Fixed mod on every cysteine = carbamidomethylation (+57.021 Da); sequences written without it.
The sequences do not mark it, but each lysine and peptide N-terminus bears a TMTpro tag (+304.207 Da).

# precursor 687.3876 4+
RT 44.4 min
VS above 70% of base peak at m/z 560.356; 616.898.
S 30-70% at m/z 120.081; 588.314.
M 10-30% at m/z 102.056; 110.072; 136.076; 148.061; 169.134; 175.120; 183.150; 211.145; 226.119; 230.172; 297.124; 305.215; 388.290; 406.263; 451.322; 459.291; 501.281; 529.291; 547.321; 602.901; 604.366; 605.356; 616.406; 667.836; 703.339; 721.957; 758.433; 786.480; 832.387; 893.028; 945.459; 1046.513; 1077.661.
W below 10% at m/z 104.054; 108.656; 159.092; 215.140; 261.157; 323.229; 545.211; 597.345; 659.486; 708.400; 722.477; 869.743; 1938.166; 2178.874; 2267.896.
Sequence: PGIDKLPIEETLEDSPQTR [0.99]
Modified residues: only the fixed ones | Calculated monoisotopic mass: 2745.5046 Da | Matched intensity: 51% | Neutral mass: 2745.521 Da
Assigned peaks: 102.06 immonium E | 175.12 y1 | 183.15 internal-LP-CO | 211.15 internal-LP | 215.14 internal-TL | 226.12 internal-PQ | 305.22 intact tag | 459.29 b2 | 501.28 y4 | 560.36 b5^2+ | 588.31 y5 | 616.90 b6^2+ | 703.34 y6 | 721.96 b8^2+ | 786.48 b9^2+ | 832.39 y7 | 893.03 b11-NH3^2+ | 945.46 y8 | 1046.51 y9

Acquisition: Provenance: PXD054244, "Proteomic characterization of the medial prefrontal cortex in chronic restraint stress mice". The biological material was derived from Mus musculus. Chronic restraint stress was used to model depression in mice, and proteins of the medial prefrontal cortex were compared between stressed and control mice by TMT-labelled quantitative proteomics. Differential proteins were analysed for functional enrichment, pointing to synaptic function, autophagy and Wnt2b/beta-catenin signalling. Experimental condition: material: medial prefrontal cortex. Digestion protease: trypsin. What were the spectra measured on? Orbitrap Fusion Lumos.